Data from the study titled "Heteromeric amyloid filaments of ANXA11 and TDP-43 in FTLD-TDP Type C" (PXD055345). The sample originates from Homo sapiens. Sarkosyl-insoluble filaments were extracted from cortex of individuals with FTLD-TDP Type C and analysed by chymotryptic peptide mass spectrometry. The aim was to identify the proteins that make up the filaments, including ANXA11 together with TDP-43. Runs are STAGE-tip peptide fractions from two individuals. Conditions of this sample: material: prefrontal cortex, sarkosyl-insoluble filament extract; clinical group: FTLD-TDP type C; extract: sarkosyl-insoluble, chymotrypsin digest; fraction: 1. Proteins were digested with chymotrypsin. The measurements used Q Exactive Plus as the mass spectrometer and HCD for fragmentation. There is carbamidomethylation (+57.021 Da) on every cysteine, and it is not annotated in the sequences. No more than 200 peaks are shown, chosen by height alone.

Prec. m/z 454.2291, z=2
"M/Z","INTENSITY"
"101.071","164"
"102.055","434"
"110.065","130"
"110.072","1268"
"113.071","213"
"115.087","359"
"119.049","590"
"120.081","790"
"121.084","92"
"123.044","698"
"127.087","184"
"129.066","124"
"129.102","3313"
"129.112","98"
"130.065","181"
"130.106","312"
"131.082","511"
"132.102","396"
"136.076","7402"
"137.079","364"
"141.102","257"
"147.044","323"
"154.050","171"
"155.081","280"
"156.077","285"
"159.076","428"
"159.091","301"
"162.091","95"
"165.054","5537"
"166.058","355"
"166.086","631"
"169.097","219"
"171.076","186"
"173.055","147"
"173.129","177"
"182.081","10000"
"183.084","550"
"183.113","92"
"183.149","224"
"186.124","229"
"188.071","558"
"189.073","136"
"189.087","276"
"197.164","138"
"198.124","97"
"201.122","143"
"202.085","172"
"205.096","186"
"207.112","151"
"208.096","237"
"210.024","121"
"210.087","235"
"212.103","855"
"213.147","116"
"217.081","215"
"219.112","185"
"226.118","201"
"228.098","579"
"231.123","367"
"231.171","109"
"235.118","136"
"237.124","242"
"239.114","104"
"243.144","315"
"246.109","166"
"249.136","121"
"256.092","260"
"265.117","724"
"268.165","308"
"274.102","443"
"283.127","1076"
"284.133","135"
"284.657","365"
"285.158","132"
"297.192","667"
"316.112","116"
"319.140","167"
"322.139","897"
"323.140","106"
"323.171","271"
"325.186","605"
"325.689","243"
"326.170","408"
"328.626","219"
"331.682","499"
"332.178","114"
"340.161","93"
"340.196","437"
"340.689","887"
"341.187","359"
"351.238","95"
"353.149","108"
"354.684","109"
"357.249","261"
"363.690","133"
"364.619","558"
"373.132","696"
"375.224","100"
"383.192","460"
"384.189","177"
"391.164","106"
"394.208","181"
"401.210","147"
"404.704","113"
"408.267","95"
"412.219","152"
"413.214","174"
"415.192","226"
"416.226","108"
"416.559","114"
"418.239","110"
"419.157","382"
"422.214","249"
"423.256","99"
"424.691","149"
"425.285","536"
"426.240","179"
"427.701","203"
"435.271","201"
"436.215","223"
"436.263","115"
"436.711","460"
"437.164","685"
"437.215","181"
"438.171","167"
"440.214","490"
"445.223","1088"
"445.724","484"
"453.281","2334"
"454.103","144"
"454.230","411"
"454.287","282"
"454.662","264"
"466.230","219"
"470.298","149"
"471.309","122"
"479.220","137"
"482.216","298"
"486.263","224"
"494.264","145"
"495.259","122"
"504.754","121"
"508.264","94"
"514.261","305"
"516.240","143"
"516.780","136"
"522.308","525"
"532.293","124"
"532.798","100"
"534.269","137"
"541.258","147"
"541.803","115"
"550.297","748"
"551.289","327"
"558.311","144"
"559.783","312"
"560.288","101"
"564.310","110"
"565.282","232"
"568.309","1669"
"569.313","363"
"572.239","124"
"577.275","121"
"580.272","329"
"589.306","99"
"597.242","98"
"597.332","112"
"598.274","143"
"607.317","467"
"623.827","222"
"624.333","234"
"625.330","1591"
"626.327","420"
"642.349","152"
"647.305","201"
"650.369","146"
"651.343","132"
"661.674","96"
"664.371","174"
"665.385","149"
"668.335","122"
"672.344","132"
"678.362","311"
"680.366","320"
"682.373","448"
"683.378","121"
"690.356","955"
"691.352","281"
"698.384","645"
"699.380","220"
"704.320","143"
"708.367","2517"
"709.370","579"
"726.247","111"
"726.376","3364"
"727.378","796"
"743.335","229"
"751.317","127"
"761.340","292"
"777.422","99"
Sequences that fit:
  KGGPLDGTY 99%
Formula: C40H62N10O14; Calculated mass: 906.4447 Da; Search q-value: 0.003; Precursor neutral mass: 906.444 Da; Order not shown by the fragments: K1-G2, L5-D6
Interpreted peaks: 127.087 [int GP-28], 131.082 [int GT-28], 136.076 [immonium Y], 137.079 [immonium Y iso1], 155.081 [int GP], 159.076 [int GT], 162.091 [b4-17^2], 169.097 [b2-17], 173.055 [int DG], 182.081 [y1], 183.084 [y1 iso1], 186.124 [b2], 212.103 [int GGP], 226.118 [b3-17], 243.144 [b3], 256.092 [int DGT-18], 265.117 [y2-18], 268.165 [int GPL], 274.102 [int DGT], 283.127 [y2], 284.133 [y2 iso1], 284.657 [b6^2], 285.158 [b6^2 iso1], 322.139 [y3-18], 323.140 [y3-18 iso1], 323.171 [b4-17], 325.186 [int GGPL], 326.170 [int PLD], 340.196 [b4], 354.684 [b8-18^2], 363.690 [b8^2], 383.192 [int GPLD], 435.271 [b5-18], 437.164 [y4-18], 438.171 [y4-18 iso1], 445.223 [p-18^2], 445.724 [p-18^2 iso1], 454.230 [p^2], 550.297 [b6-18], 568.309 [b6], 569.313 [b6 iso1], 597.332 [a7], 607.317 [b7-18], 625.330 [b7], 626.327 [b7 iso1], 647.305 [y6-18], 698.384 [a8], 704.320 [y7-18], 708.367 [b8-18], 709.370 [b8-18 iso1], 726.376 [b8], 727.378 [b8 iso1], 761.340 [y8-18]